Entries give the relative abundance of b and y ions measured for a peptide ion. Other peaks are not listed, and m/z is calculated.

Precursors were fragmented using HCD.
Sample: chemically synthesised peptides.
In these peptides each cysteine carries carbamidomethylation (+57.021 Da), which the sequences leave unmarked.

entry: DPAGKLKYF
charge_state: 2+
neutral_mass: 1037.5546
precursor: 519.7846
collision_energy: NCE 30
ms2:
  - [166.086, 100, "y1+"]
  - [462.271, 70, "y8++"]
  - [213.087, 12, "b2+"]
  - [329.150, 12, "y2+"]
  - [755.445, 12, "y6+"]
  - [826.482, 10, "y7+"]
  - [284.124, 8, "b3+"]
  - [437.245, 8, "b8++"]
  - [570.329, 8, "y4+"]
  - [413.745, 5, "y7++"]
  - [582.325, 5, "b6+"]
  - [710.420, 4, "b7+"]
  - [341.146, 3, "b4+"]
  - [457.245, 3, "y3+"]
  - [469.241, 3, "b5+"]
  - [698.424, 2, "y5+"]
  - [873.483, 2, "b8+"]

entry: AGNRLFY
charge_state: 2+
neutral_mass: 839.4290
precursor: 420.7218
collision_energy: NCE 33
ms2:
  - [399.210, 100, "b4+"]
  - [182.081, 86, "y1+"]
  - [769.399, 73, "y6+"]
  - [512.294, 62, "b5+"]
  - [659.362, 55, "b6+"]
  - [712.378, 38, "y5+"]
  - [129.066, 15, "b2+"]
  - [329.150, 15, "y2+"]
  - [598.335, 8, "y4+"]
  - [200.109, 4, "b4++"]
  - [243.109, 3, "b3+"]

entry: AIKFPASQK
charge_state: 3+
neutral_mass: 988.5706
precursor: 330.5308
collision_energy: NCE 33
ms2:
  - [460.292, 100, "b4+"]
  - [530.293, 93, "y5+"]
  - [362.203, 81, "y3+"]
  - [147.113, 48, "y1+"]
  - [433.241, 42, "y4+"]
  - [677.362, 29, "y6+"]
  - [313.223, 20, "b3+"]
  - [275.171, 16, "y2+"]
  - [265.650, 14, "y5++"]
  - [185.128, 9, "b2+"]
  - [805.457, 3, "y7+"]
  - [557.345, 2, "b5+"]
  - [138.089, 1, "y2++"]

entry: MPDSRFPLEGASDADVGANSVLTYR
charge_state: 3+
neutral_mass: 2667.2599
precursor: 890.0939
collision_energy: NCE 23
ms2:
  - [980.516, 100, "y9+"]
  - [795.349, 68, "b15++"]
  - [844.883, 29, "b16++"]
  - [702.317, 23, "b13++"]
  - [852.457, 21, "y7+"]
  - [1194.611, 21, "y11+"]
  - [923.495, 20, "y8+"]
  - [1079.584, 19, "y10+"]
  - [552.314, 17, "y4+"]
  - [439.230, 15, "y3+"]
  - [416.195, 12, "b7++"]
  - [737.835, 11, "b14++"]
  - [1073.508, 11, "b9+"]
  - [601.287, 9, "b11++"]
  - [734.329, 9, "b6+"]
  - [873.394, 9, "b17++"]
  - [651.382, 8, "y5+"]
  - [908.912, 8, "b18++"]
  - [1201.567, 8, "b11+"]
  - [1265.648, 8, "y12+"]
  - [738.414, 7, "y6+"]
  - [175.119, 6, "y1+"]
  - [644.803, 6, "b12++"]
  - [944.466, 6, "b8+"]
  - [965.934, 6, "b19++"]
  - [1589.690, 6, "b15+"]
  - [338.182, 5, "y2+"]
  - [537.258, 5, "b9++"]
  - [540.296, 5, "y10++"]
  - [1269.117, 5, "y24++"]
  - [1467.707, 5, "y14+"]
  - [565.769, 4, "b10++"]
  - [1009.450, 4, "b20++"]
  - [862.908, 3, "y17++"]
  - [967.976, 3, "y19++"]
  - [1041.510, 3, "y20++"]
  - [1058.984, 3, "b21++"]
  - [1115.526, 3, "b22++"]
  - [1130.530, 3, "b10+"]
  - [1380.675, 3, "y13+"]
  - [229.101, 2, "b2+"]
  - [798.387, 2, "y16++"]
  - [1220.591, 2, "y23++"]
  - [1288.599, 2, "b12+"]
  - [1403.626, 2, "b13+"]
  - [1474.663, 2, "b14+"]
  - [1688.758, 2, "b16+"]

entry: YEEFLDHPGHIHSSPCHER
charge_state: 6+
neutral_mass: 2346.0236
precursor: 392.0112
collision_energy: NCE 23
ms2:
  - [471.886, 100, "y12+++"]
  - [293.113, 51, "b2+"]
  - [422.156, 38, "b3+"]
  - [441.220, 32, "y3+"]
  - [349.656, 25, "y5++"]
  - [505.217, 21, "y8++"]
  - [698.304, 17, "y5+"]
  - [337.147, 14, "y8+++"]
  - [436.688, 11, "y7++"]
  - [517.573, 11, "y13+++"]
  - [374.842, 10, "y9+++"]
  - [569.224, 9, "b4+"]
  - [707.326, 9, "y12++"]
  - [304.162, 8, "y2+"]
  - [555.915, 8, "y14+++"]
  - [420.528, 7, "y10+++"]
  - [601.251, 7, "y4+"]
  - [658.799, 7, "y11++"]
  - [175.119, 6, "y1+"]
  - [439.535, 6, "y11+++"]
  - [221.114, 5, "y3++"]
  - [393.172, 5, "y6++"]
  - [785.336, 5, "y6+"]
  - [872.368, 5, "y7+"]
  - [561.759, 4, "y9++"]
  - [630.289, 3, "y10++"]
  - [1009.427, 1, "y8+"]

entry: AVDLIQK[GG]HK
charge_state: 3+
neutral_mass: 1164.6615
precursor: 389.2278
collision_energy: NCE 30
ms2:
  - [498.285, 100, "y7++"]
  - [654.368, 74, "y4+"]
  - [767.452, 70, "y5+"]
  - [384.230, 51, "y5++"]
  - [526.310, 51, "y3+"]
  - [284.172, 36, "y2+"]
  - [171.113, 33, "b2+"]
  - [440.772, 29, "y6++"]
  - [147.113, 19, "y1+"]
  - [547.819, 13, "y8++"]
  - [327.688, 9, "y4++"]
  - [286.140, 8, "b3+"]
  - [880.536, 5, "y6+"]
  - [995.563, 3, "y7+"]

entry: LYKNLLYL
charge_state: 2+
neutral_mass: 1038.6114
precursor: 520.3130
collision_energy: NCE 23
ms2:
  - [745.461, 100, "b6+"]
  - [295.165, 84, "y2+"]
  - [763.471, 51, "y6+"]
  - [908.524, 51, "b7+"]
  - [132.102, 39, "y1+"]
  - [632.377, 24, "b5+"]
  - [454.766, 22, "b7++"]
  - [926.535, 20, "y7+"]
  - [277.155, 18, "b2+"]
  - [373.234, 12, "b6++"]
  - [519.293, 4, "b4+"]
  - [408.249, 2, "y3+"]
  - [635.376, 2, "y5+"]
  - [405.250, 1, "b3+"]